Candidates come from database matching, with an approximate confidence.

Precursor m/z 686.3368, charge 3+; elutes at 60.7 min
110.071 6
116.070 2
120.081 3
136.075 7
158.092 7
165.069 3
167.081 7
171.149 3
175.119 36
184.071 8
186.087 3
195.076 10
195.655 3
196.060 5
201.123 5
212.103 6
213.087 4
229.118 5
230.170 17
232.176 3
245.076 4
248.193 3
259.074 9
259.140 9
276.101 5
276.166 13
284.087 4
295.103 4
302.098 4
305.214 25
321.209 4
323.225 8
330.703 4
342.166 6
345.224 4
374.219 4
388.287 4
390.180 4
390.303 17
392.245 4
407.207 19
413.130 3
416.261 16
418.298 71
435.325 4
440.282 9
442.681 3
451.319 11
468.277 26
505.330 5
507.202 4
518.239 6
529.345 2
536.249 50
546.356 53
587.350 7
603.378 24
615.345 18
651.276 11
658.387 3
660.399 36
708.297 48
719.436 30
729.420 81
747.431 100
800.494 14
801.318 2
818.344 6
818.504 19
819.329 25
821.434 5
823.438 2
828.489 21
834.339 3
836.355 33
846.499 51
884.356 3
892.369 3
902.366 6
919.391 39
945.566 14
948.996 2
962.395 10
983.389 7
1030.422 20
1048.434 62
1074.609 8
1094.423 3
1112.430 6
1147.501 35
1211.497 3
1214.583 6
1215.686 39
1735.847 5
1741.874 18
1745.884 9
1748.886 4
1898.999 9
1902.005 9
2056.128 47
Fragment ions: 175.119: y1, 276.166: y2, 407.207: y3, 536.249: y4, 651.276: y5, 708.297: y6, 836.355: y7, 983.389: y8, 1112.430: y9, 1211.497: y10, 418.298: b1, 546.356: b2, 603.378: b3, 660.399: b4, 747.431: b5, 846.499: b6, 945.566: b7, 1074.609: b8, 158.092: y1-NH3, 259.140: y2-NH3, 390.180: y3-NH3, 518.239: y4-H2O, 818.344: y7-H2O, 819.329: y7-NH3, 919.391: y8-CH4SO, 1048.434: y9-CH4SO, 1094.423: y9-H2O, 1147.501: y10-CH4SO, 729.420: b5-H2O, 828.489: b6-H2O, 390.303: a1, 719.436: a5, 818.504: a6, 186.087: int QG, 201.123: int VE-CO, 229.118: int VE, 245.076: int DE, 276.101: int M[Oxidation]Q, 284.087: int GDE-H2O, 302.098: int GDE, 305.214: tag ion
Peptide matches:
1. [TMTpro]-IQGGSVVEM[Oxidation]QGDEMTR [confident, 99%]
PTMs: a TMTpro tag on the N-terminus and oxidation on M9
Molecular formula: C77[13C]7H142N22[15N]2O31S2
Theoretical neutral mass: 2055.9890 Da
Matched intensity: 68%
Cleavages seen: 15 of 15
Protein match: Isocitrate dehydrogenase [NADP] cytoplasmic (Idh1, O88844)
Position in protein: 5-20
Species: Mus musculus
Observed mass: 2055.989 Da

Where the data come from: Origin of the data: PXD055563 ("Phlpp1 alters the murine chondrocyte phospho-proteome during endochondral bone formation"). The specimen is from Mus musculus. Experimental condition: material: chondrocytes; extract: total protein (unenriched); fraction: 05. Peptides were produced with trypsin as the protease. Data acquired on Orbitrap Fusion Lumos.